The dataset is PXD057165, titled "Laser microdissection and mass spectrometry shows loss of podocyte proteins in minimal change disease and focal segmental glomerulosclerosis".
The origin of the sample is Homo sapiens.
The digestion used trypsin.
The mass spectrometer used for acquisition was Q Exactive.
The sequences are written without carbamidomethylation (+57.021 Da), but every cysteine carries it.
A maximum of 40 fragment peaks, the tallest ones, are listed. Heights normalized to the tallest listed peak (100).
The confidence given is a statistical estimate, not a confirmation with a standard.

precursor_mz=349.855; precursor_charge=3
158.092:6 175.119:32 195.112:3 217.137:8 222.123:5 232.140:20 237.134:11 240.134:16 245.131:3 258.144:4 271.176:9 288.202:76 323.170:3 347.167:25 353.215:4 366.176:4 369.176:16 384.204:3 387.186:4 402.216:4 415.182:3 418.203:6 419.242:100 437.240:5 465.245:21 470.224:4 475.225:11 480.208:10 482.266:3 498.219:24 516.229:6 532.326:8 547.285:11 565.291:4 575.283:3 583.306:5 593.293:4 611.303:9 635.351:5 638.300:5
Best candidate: EKEELMLR
Estimated probability: 0.99
Elemental formula: C44H78N12O15S | Bond coverage: 6 of 7 | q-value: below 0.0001 | Protein: Ezrin (EZR, P15311) | Residues: 343-350 | Protein's organism: Homo sapiens | Precursor neutral mass: 1046.543 Da | Residues whose order the peaks leave open: E1-K2
Assignments: y1-NH3 at 158.092, y1 at 175.119, LM-CO internal at 217.137, b2-H2O at 240.134, LM internal at 245.131, b2 at 258.144, y2-NH3 at 271.176, y2 at 288.202, b3-H2O at 369.176, b3 at 387.186, y3-NH3 at 402.216, y3 at 419.242, b4-H2O at 498.219, b4 at 516.229, y4 at 532.326, b5-H2O at 611.303